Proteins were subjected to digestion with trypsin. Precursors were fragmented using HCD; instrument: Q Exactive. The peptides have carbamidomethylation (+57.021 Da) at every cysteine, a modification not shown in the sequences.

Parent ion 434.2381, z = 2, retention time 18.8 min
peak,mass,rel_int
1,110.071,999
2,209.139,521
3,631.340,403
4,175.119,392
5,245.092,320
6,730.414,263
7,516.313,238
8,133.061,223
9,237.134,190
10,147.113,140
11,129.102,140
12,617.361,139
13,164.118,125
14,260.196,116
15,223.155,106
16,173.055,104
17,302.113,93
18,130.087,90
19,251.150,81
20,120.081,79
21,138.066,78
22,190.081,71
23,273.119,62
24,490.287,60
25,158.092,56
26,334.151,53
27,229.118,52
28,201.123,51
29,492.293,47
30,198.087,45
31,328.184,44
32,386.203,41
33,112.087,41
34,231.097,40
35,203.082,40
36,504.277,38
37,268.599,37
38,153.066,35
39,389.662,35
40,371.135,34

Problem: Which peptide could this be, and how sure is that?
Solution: HVDILDR
Est. probability: 0.99

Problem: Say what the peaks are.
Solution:
  110.07 imm H
  209.14 a2
  631.34 y5
  175.12 y1
  730.41 y6
  516.31 y4
  237.13 b2
  273.12 y2-NH3
  158.09 y1-NH3
  334.15 b3-H2O
  229.12 int(DI)
  201.12 int(DI-CO)
  328.18 int(VDI)
  386.20 y3-NH3
  112.09 imm R-NH3

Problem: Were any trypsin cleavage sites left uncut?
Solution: None were missed.

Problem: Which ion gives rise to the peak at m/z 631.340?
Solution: m/z 631.340, ion y5, the last 5 residues (DILDR), charge 1+.